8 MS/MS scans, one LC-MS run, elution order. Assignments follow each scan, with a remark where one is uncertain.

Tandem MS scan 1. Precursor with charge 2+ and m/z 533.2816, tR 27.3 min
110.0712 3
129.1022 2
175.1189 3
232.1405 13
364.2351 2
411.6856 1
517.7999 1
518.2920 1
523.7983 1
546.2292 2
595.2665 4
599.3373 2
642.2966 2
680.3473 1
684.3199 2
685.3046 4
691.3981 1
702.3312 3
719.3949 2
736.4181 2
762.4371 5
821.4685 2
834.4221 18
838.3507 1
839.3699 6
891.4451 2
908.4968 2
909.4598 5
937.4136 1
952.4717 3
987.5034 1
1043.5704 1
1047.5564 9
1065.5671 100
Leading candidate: ILHPVHDGR with a sodium ion in place of a proton (+21.982 Da); the site is not settled [very likely, 90%]
Measured neutral mass: 1064.549 Da
Assignments: 834.42 (b7), 232.14 (y2), 685.30 (y6-NH3), 110.07 (immonium H), 175.12 (y1), 952.47 (y8), 702.33 (y6), 364.24 (b3), 891.45 (b8), 684.32 (y6-H2O), 411.69 (y7-NH3++)

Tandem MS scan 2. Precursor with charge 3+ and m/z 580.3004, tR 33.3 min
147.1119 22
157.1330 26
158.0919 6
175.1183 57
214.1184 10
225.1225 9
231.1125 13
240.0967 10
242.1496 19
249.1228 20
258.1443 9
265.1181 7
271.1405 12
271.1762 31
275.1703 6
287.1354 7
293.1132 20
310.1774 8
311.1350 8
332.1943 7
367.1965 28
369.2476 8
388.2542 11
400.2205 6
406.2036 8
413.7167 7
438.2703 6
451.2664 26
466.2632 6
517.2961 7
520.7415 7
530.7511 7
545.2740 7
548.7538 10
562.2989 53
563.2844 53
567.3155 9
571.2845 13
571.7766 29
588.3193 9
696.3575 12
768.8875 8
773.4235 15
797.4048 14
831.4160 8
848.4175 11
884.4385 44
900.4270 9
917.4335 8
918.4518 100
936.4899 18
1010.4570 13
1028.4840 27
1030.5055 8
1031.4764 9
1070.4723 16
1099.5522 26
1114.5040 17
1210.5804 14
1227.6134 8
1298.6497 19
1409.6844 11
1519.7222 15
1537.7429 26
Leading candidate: AIQQAQYYK[Carbamidomethyl]QQGQK [very likely, 90%]
Mods: carbamidomethylation on K9 | Chemical formula: C76H119N23O24 | Share of listed intensity explained: 21% | Measured neutral mass: 1737.879 Da
Assignments: 1099.55 (y8), 1537.74 (y12-NH3), 157.13 (a2), 147.11 (y1), 1298.65 (y10), 936.49 (y7), 773.42 (y6), 1210.58 (y9-NH3), 571.28 (y5-NH3), 1409.68 (y11-NH3), 258.14 (y2-NH3), 588.32 (y5), 1227.61 (y9), 332.19 (y3), 275.17 (y2)

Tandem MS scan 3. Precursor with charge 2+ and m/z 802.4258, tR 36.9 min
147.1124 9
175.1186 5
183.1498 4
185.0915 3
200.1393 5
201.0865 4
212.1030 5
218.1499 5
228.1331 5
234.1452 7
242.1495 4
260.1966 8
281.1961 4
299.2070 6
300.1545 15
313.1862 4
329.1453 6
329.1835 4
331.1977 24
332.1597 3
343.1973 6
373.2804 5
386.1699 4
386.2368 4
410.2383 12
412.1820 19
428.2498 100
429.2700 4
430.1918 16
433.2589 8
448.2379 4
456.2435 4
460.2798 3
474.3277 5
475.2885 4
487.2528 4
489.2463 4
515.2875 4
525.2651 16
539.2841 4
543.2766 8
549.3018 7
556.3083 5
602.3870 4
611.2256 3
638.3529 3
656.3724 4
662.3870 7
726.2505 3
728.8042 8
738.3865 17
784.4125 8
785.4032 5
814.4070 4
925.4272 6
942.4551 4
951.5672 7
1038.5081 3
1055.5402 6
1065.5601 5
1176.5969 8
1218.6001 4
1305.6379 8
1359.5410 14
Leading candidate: unassigned
Measured neutral mass: 1602.837 Da

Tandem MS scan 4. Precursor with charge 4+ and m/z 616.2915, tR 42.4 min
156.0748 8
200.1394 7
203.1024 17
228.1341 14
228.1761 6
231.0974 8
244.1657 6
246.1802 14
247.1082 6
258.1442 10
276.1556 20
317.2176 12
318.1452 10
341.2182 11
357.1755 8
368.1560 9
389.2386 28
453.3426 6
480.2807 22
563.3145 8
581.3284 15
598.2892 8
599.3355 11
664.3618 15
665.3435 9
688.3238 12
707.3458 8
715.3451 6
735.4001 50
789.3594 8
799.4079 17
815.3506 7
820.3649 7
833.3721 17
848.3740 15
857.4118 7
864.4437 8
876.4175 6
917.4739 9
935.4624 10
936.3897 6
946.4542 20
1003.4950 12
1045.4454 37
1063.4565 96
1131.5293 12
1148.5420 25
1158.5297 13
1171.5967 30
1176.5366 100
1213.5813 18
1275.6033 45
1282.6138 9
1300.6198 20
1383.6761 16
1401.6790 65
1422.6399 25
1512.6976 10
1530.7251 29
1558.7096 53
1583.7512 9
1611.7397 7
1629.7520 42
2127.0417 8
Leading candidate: TEHTQNHSQIVM[Oxidation]AEAM[Carbamidomethyl]TYAVK [toss-up, 45%] / TEHTQNHSQIVM[Oxidation]AE[Carbamidomethyl]AMTYAVK [long shot, 25%]
Positional isomers that this scan does not fully resolve.
Measured neutral mass: 2461.137 Da
Assignments for the leading candidate: 1176.54 (b10), 1063.46 (b9), 1275.60 (b11), 1629.75 (b15-CH4SO), 1045.45 (b9-H2O), 1148.54 (a10), 1422.64 (b12), 480.28 (y4), 203.10 (a2), 581.33 (y5), 246.18 (y2), 1158.53 (b20++), 317.22 (y3), 341.22 (internal QIV), 318.15 (internal VM[Oxidation]A), 368.16 (b3), 563.31 (y5-H2O), 231.10 (b2), 876.42 (y15++)

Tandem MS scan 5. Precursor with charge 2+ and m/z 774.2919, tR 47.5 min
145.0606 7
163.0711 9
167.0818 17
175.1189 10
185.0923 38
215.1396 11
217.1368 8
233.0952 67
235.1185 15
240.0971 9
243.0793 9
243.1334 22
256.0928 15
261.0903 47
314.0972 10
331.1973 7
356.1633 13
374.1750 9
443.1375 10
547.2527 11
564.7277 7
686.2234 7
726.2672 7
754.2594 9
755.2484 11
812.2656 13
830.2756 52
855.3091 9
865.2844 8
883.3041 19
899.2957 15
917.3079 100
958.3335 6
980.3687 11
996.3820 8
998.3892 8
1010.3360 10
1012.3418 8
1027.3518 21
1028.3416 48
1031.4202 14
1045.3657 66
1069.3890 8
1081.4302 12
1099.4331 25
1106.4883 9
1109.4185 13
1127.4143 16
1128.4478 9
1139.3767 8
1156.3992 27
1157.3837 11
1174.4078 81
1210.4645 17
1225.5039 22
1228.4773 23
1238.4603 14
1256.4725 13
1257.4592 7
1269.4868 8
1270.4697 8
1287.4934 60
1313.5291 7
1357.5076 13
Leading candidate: EMLEQSGSNEEEGS plus a sodium ion in place of a proton (+21.982 Da), site not determined [very likely, 90%]
From protein: Cytosol aminopeptidase (g.22071, A0A1B6F9Z0) | Measured neutral mass: 1546.569 Da
Assignments: 917.31 (y9), 1174.41 (y11), 233.10 (a2), 1045.37 (y10), 1287.49 (y12), 830.28 (y8), 1028.34 (y10-NH3), 261.09 (b2), 1156.40 (y11-H2O), 243.13 (internal LE), 1027.35 (y10-H2O), 899.30 (y9-H2O), 356.16 (b3-H2O), 812.27 (y8-H2O), 215.14 (internal LE-CO), 755.25 (y7-H2O), 1157.38 (y11-NH3), 443.14 (y4), 314.10 (y3), 163.07 (y2), 243.08 (b2-H2O), 374.18 (b3), 1270.47 (y12-NH3), 1269.49 (y12-H2O), 145.06 (y2-H2O), 686.22 (y6)

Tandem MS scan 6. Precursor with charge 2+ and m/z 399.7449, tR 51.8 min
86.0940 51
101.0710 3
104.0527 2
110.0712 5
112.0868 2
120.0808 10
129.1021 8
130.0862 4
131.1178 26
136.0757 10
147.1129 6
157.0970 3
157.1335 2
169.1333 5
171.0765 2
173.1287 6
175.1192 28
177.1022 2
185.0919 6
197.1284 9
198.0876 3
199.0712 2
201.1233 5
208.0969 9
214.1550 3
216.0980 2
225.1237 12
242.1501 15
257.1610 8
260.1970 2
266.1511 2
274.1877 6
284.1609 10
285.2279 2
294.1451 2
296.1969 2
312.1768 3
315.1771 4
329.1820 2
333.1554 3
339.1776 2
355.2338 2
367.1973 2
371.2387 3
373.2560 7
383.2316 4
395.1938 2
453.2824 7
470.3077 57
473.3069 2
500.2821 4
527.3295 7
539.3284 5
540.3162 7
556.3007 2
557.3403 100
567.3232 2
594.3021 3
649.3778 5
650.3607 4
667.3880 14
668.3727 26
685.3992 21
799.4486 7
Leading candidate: LQSPVVR [near certain, 99%]
Mods: none | Chemical formula: C35H63N11O10 | Share of listed intensity explained: 64% | From protein: Amine oxidase domain-containing protein (g.28406, A0A1B6GBZ3) | Measured neutral mass: 797.475 Da
Assignments: 557.34 (y5), 470.31 (y4), 175.12 (y1), 668.37 (y6-NH3), 685.40 (y6), 242.15 (b2), 667.39 (y6-H2O), 225.12 (b2-NH3), 284.16 (internal SPV), 197.13 (internal PV), 257.16 (y2-NH3), 540.32 (y5-NH3), 453.28 (y4-NH3), 373.26 (y3), 274.19 (y2), 185.09 (internal SP), 169.13 (internal PV-CO), 539.33 (y5-H2O), 383.23 (internal SPVV), 157.10 (internal SP-CO), 198.09 (internal QS-H2O), 101.07 (immonium Q), 214.16 (a2), 296.20 (internal PVV), 216.10 (internal QS), 266.15 (internal SPV-H2O), 329.18 (b3), 112.09 (immonium R-NH3)

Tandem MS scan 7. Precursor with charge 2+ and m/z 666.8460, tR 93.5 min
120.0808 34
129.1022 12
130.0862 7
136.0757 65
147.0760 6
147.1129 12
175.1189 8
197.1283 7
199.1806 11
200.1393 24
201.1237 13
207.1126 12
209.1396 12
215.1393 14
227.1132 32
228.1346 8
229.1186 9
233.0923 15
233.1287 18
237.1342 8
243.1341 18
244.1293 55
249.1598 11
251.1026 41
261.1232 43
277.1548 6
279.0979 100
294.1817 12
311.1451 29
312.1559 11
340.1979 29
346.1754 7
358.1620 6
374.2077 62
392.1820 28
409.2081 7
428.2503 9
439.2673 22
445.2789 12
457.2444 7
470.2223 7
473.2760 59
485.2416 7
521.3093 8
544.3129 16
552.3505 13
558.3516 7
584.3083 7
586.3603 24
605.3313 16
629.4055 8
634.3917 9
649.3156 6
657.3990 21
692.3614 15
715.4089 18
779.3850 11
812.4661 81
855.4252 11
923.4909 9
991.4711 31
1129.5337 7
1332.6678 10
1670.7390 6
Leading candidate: YDLEPYIVIAH [near certain, 99%]
Mods: none | Chemical formula: C64H93N13O18 | Share of listed intensity explained: 49% | From protein: Fibrous sheath-interacting protein 2 (g.27574, A0A1B6EJS3) | Measured neutral mass: 1331.677 Da
Assignments: 279.10 (b2), 812.47 (y7), 136.08 (immonium Y), 374.21 (internal PYI), 473.28 (internal PYIV), 251.10 (a2), 227.11 (y2), 340.20 (y3), 392.18 (b3), 586.36 (internal PYIVI), 439.27 (y4), 657.40 (internal PYIVIA), 715.41 (y6), 552.35 (y5), 923.49 (y8-H2O), 358.16 (internal DLE)

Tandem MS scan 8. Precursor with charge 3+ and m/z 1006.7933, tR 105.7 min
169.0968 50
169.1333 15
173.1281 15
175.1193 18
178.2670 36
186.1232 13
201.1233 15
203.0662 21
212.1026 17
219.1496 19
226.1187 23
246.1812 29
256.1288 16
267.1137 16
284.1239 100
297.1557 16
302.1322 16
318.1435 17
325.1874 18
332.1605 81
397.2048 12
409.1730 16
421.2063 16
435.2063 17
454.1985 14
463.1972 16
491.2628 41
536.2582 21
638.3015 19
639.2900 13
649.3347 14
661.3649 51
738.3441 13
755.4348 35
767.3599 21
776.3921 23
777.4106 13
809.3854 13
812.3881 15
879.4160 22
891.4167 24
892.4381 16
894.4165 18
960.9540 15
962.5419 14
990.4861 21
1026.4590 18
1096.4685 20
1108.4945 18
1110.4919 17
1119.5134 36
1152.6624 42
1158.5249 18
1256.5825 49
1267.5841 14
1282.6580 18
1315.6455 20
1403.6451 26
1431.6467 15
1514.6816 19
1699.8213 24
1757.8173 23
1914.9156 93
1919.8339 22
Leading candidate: N[Deamidated]SVFSTPAYMYGPAQFHEVDDGIGGMVK [very likely, 90%]
Mods: deamidation on N1 | Chemical formula: C135H196N32O43S2 | Share of listed intensity explained: 42% | From protein: DJ-1/PfpI domain-containing protein (g.25156, A0A1B6FG62) | Measured neutral mass: 3017.358 Da
Assignments: 284.12 (b3-H2O), 332.16 (internal PAY), 661.36 (y7), 1256.58 (y12), 491.26 (y5), 1119.51 (y11), 246.18 (y2), 1403.65 (y13), 1699.82 (y16), 891.42 (y9), 776.39 (y8), 226.12 (internal GPA), 990.49 (y10), 203.07 (b2), 1514.68 (y14-NH3), 318.14 (internal YGP), 421.21 (internal SVFS), 302.13 (b3), 463.20 (internal PAYM), 297.16 (internal PAQ)

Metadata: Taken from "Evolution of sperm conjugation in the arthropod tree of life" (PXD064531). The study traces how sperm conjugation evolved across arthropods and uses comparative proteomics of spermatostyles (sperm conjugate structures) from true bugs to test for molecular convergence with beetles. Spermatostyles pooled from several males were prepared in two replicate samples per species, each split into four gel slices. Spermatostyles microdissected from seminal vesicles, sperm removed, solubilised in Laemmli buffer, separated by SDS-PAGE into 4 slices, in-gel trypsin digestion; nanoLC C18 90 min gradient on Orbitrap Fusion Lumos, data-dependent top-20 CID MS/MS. Recorded for this sample: organism: Cuerna striata; material: spermatostyles (pooled from several males); extract: SDS-PAGE gel slice, in-gel tryptic digest; fraction: gel slice 2. Protease: trypsin. Instrument for these spectra: Orbitrap Fusion Lumos.